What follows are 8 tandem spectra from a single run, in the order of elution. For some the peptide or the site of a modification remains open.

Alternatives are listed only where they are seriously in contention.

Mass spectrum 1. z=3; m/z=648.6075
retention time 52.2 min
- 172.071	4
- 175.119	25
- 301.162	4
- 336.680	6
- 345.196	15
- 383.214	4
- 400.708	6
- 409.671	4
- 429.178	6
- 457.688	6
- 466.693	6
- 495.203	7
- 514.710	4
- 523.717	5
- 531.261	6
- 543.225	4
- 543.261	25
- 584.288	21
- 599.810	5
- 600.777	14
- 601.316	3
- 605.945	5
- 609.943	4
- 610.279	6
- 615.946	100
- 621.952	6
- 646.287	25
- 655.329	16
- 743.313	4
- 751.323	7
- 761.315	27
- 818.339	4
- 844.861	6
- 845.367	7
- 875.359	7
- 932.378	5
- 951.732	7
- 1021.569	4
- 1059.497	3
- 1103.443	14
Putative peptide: (+229.16)-DGEDDGGGGGGAAGS(+79.97)GSRR
Conf.: 60%
Other possibilities: (+229.16)-DGEDDGGGGGGAAGSGS(+79.97)RR [40%]
These differ only in where the modification sits.
Precursor neutral mass: 1942.801 Da
Labelled peaks (first sequence):
172.071: int GGG
175.119: y1
301.162: y6-H3PO4++
336.680: y7-H3PO4++
345.196: b1
400.708: y9-H3PO4++
531.261: b3
543.261: y14-H3PO4++
600.777: y15-H3PO4++
601.316: y6-H3PO4
615.946: precursor-H3PO4+++
646.287: b4
751.323: y18-H3PO4++
761.315: b5
818.339: b6
875.359: b7
932.378: b8
1103.443: b11

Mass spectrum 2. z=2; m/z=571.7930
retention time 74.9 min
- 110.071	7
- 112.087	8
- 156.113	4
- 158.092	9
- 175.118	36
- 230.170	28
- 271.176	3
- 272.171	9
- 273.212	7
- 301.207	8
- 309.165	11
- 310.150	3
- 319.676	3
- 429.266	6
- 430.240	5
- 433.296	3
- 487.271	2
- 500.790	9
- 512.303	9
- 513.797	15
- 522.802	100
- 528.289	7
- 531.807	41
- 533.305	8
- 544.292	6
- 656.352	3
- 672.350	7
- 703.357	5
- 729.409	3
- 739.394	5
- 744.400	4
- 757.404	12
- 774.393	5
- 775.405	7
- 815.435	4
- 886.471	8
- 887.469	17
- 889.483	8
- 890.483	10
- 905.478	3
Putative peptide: (+229.16)-AQT(+79.97)SGTLR
Conf.: 98%
Calculated mass: 1141.5695 Da | Bond coverage: 4 of 7 | Precursor neutral mass: 1141.571 Da | Order not shown by the fragments: S4-L7
Labelled peaks:
112.087: R-NH3 immonium
158.092: y1-NH3
175.118: y1
230.170: tag ion
271.176: y2-NH3
273.212: a1
301.207: b1
429.266: b2
512.303: b3-H3PO4
522.802: precursor-H3PO4++
533.305: y5
656.352: b5-H3PO4
744.400: y7-H3PO4
757.404: b6-H3PO4

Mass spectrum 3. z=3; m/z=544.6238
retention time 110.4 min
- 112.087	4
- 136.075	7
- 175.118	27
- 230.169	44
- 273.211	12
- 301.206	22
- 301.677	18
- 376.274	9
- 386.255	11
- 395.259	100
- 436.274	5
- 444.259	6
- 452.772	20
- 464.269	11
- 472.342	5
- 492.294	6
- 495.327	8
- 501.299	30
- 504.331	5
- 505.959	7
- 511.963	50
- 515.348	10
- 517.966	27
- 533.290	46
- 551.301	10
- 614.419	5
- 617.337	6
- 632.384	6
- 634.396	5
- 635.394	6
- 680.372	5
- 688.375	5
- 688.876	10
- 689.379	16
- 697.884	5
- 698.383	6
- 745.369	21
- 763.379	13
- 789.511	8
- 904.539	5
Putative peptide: (+229.16)-AYS(+79.97)PDGTVK(+229.16)R
Conf.: 99%
Calculated mass: 1630.8486 Da | Bond coverage: 6 of 9 | Precursor neutral mass: 1630.850 Da | Order not shown by the fragments: G6-K9
Labelled peaks:
112.087: R-NH3 immonium
136.075: Y immonium
175.118: y1
230.169: tag ion
273.211: a1
301.206: b1
386.255: y5-H2O++
395.259: y5++
436.274: a2
444.259: y6-NH3++
452.772: y6++
464.269: b2
492.294: y7-H2O++
501.299: y7++
511.963: precursor-H3PO4+++
515.348: y2-NH3
533.290: b3-H3PO4
614.419: y3-NH3
617.337: y9-H3PO4++
745.369: b5-H3PO4
789.511: y5
904.539: y6

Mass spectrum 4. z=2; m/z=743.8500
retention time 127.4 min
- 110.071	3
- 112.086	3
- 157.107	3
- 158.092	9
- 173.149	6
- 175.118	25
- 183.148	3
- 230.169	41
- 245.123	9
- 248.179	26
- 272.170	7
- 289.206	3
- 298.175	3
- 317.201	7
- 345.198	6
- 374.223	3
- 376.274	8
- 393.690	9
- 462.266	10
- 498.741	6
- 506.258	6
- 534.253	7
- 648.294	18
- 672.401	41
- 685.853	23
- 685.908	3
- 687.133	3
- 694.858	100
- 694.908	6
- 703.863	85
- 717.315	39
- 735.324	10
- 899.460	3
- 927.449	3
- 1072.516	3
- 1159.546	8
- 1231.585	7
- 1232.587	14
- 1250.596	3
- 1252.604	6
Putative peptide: (+229.16)-SGC(+57.02)NS(+79.97)PISLSR
Conf.: 99%
Calculated mass: 1485.6850 Da | Bond coverage: 7 of 10 | Precursor neutral mass: 1485.685 Da | Order not shown by the fragments: P6-I7, S8-S10
Labelled peaks:
112.086: R-NH3 immonium
157.107: y1-H2O
158.092: y1-NH3
175.118: y1
230.169: tag ion
245.123: y2-NH3
289.206: a1
298.175: int PIS
317.201: b1
374.223: b2
462.266: y4
506.258: a3
534.253: b3
648.294: b4
672.401: y6
694.858: precursor-H3PO4++
717.315: b5-H3PO4
927.449: b7-H3PO4
1072.516: y10-H3PO4

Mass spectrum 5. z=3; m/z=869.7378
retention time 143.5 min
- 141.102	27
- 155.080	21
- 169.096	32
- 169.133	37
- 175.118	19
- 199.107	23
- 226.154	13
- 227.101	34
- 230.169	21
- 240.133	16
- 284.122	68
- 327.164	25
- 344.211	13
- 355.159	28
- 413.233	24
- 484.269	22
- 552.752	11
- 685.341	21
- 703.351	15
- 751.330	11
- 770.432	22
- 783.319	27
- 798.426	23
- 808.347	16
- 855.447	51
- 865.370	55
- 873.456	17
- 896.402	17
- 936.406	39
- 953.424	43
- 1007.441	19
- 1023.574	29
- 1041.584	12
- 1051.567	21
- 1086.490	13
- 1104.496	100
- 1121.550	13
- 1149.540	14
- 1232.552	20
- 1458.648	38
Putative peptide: (+229.16)-NS(+79.97)ASGGLGPVPEGAPAAGGSGGGGSSSR
Conf.: 85%
Other possibilities: (+229.16)-NSAS(+79.97)GGLGPVPEGAPAAGGSGGGGSSSR [15%]
These differ only in where the modification sits.
Calculated mass: 2606.1925 Da | Bond coverage: 13 of 27 | Precursor neutral mass: 2606.192 Da | Order not shown by the fragments: S2-G6, P9-V10, P11-E12, G13-A14, S20-S27
Labelled peaks (first sequence):
141.102: int AP-CO
155.080: int GP
169.096: int AP
175.118: y1
199.107: int PE-CO
227.101: int PE
230.169: tag ion
240.133: int APA
284.122: int PEG
344.211: b1
355.159: int PEGA
413.233: b2-H3PO4
484.269: b3-H3PO4
552.752: y14++
685.341: b6-H3PO4
751.330: y9
783.319: b6
798.426: b7-H3PO4
808.347: y10
855.447: b8-H3PO4
865.370: y11
896.402: b7
936.406: y12
953.424: b8
1007.441: y13
1051.567: b10-H3PO4
1086.490: y14-H2O
1104.496: y14
1121.550: a10
1149.540: b10
1232.552: y16
1458.648: y18

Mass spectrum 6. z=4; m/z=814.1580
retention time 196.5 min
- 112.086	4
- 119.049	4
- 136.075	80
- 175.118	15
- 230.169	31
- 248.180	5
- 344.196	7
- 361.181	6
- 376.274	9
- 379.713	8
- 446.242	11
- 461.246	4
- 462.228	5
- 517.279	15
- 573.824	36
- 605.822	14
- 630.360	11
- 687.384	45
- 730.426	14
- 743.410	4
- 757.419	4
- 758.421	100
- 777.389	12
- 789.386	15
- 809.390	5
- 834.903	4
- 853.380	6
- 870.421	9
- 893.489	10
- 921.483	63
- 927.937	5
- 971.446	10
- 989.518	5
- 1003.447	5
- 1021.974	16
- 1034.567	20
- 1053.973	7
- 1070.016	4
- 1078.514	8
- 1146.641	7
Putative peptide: (+229.16)-TDALGAYLLTSDADEYDK(+229.16)PFM(+15.99)TGER
Conf.: 99%
Calculated mass: 3252.5902 Da | Bond coverage: 15 of 24 | Precursor neutral mass: 3252.603 Da | Order not shown by the fragments: T1-D2, S11-D14, E15-D17, P19-M21, G23-E24
Labelled peaks:
112.086: R-NH3 immonium
136.075: Y immonium
175.118: y1
230.169: tag ion
361.181: y3
446.242: b2
462.228: y4
517.279: b3
573.824: y8-CH4SO++
605.822: y8++
630.360: b4
687.384: b5
730.426: a6
758.421: b6
777.389: y11-CH4SO++
789.386: y7-CH4SO
809.390: y11++
853.380: y7
893.489: a7
921.483: b7
971.446: y15-CH4SO++
1003.447: y15++
1021.974: y16-CH4SO++
1034.567: b8
1053.973: y16++
1146.641: y8-CH4SO

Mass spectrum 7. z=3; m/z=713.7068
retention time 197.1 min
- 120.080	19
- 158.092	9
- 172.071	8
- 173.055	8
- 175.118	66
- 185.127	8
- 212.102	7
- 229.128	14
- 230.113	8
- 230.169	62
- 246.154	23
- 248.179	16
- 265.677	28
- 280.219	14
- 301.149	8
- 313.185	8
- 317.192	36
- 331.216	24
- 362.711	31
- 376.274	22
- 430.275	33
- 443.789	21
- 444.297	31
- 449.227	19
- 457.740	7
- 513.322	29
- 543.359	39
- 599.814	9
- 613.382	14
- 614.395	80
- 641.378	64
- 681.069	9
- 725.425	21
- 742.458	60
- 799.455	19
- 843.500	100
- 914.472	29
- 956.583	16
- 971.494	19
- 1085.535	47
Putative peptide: (+229.16)-TLS(+79.97)QTGDGNLTQALLAAR
Conf.: 90%
Other possibilities: (+229.16)-TLSQT(+79.97)GDGNLTQALLAAR [5%]
These differ only in where the modification sits.
Calculated mass: 2138.0936 Da | Bond coverage: 11 of 17 | Precursor neutral mass: 2138.099 Da | Order not shown by the fragments: S3-N9
Labelled peaks (first sequence):
158.092: y1-NH3
172.071: int GN
173.055: int GD
175.118: y1
185.127: int AL
212.102: int QT-H2O
229.128: y2-NH3
230.113: int QT
230.169: tag ion
246.154: y2
301.149: int TQA
313.185: int QAL
317.192: y3
331.216: b1
430.275: y4
444.297: b2
513.322: b3-H3PO4
543.359: y5
614.395: y6
641.378: b4-H3PO4
725.425: y7-NH3
742.458: y7
843.500: y8
914.472: b7-H3PO4
956.583: y9
971.494: b8-H3PO4
1085.535: b9-H3PO4

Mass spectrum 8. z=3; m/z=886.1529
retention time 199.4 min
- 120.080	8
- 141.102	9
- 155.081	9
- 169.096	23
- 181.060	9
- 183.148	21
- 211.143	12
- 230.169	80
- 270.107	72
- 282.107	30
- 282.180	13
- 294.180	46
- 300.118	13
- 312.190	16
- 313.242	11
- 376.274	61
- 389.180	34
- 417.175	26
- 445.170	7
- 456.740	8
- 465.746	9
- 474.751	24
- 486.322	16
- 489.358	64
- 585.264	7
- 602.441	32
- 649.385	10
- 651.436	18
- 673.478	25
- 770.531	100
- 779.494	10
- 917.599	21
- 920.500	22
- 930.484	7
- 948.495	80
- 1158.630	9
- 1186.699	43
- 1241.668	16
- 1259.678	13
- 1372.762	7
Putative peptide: (+42.01)-S(+79.97)STYQK(+229.16)PITIPGDFPAILK(+229.16)
Conf.: 40%
Other possibilities: (+42.01)-SS(+79.97)TYQK(+229.16)PITIPGDFPAILK(+229.16) [30%]; (+42.01)-SST(+79.97)YQK(+229.16)PITIPGDFPAILK(+229.16) [25%]
These differ only in where the modification sits.
Precursor neutral mass: 2655.437 Da
Labelled peaks (first sequence):
120.080: F immonium
141.102: int PA-CO
155.081: int PG
169.096: int PA
183.148: int PI-CO
211.143: int PI
230.169: tag ion
270.107: int PGD
282.180: int PAI
294.180: int PIT-H2O
300.118: b3-H3PO4
312.190: int PIT
376.274: y1
417.175: int PGDF
474.751: b6-H3PO4++
486.322: int QK(+229.16)
489.358: y2
585.264: int PGDFPA
602.441: y3
649.385: int YQK(+229.16)
673.478: y4
770.531: y5
917.599: y6
948.495: b6-H3PO4
1158.630: b8-H3PO4
1186.699: y9
1259.678: b9-H3PO4
1372.762: b10-H3PO4

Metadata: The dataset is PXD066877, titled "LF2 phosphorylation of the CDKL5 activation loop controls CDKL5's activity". Sample source (organism): Chlamydomonas reinhardtii. Proteolytic enzyme: trypsin. The fragments were produced by HCD.